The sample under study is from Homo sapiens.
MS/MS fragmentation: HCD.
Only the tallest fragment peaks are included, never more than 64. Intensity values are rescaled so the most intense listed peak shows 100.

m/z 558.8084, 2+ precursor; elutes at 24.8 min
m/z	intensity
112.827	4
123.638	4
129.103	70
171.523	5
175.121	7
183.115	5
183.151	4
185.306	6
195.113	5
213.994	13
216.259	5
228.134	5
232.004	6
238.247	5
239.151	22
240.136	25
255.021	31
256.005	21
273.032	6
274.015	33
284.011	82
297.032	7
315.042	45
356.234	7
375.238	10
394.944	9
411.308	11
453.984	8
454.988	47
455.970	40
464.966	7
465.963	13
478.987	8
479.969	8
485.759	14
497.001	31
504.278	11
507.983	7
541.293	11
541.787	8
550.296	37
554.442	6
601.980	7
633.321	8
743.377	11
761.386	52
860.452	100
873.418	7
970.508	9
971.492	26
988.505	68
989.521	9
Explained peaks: y1 +R (175.12), y3 +IS (375.24), y4 +E (504.28), y5 +E (633.32), y6 +Q (761.39), y7 +V (860.45), y8 +Q (988.51), b3 +KQV (356.23), y6-18 (743.38), y8-18 (970.51), y8-17 (971.49), y8-18^2 (485.76), b2-18 (239.15), b2-17 (240.14), precursor-17^2 (550.30), int. QV (228.13)
Best candidate: KQVQEEISR - 0.99
Theoretical neutral mass: 1115.5935 Da; Precursor mass error: +7.8 ppm; Share of listed intensity explained: 41%; Organism: Homo sapiens; Observed mass: 1115.602 Da